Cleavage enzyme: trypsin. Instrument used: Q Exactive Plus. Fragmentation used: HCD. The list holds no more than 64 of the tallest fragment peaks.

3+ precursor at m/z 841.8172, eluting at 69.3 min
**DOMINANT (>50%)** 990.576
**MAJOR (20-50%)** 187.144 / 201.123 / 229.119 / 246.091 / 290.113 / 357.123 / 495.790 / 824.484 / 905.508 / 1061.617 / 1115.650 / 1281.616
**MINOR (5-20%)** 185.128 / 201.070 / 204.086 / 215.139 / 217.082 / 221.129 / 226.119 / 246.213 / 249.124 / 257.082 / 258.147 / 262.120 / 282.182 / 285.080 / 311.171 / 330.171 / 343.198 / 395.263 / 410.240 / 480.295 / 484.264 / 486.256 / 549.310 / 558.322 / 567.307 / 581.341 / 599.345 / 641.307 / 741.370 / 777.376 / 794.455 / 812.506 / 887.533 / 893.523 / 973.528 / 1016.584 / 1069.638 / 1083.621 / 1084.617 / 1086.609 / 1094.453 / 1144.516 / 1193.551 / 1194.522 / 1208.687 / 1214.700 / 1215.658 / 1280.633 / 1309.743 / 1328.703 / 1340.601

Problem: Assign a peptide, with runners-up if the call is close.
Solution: VETGVLK(+4)PGMVVTFAPVNVTTEVK(+4)
Chance of being right: 0.99

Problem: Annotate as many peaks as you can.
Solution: 201.123 is a2, 221.129 is TF-CO internal, 229.119 is b2, 246.213 is LK(+4) internal, 249.124 is TF internal, 258.147 is TGV internal, 311.171 is PVN internal, 330.171 is b3, 410.240 is PVNV internal, 480.295 is y4, 486.256 is b5, 495.790 is y9 2+, 549.310 is b11-H2O 2+, 558.322 is b11 2+, 581.341 is y5, 599.345 is b6, 794.455 is y7, 893.523 is y8, 990.576 is y9, 1016.584 is b10, 1061.617 is y10, 1115.650 is b11, 1208.687 is y11, 1214.700 is b12, 1309.743 is y12

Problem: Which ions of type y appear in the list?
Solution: y4, y5, y7, y8, y9, y10, y11 and y12.

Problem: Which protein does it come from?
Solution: Elongation factor 1-alpha 1 (EEF1A1, P68104), residues 267 to 290 (not unique: other genes encoding it, 1).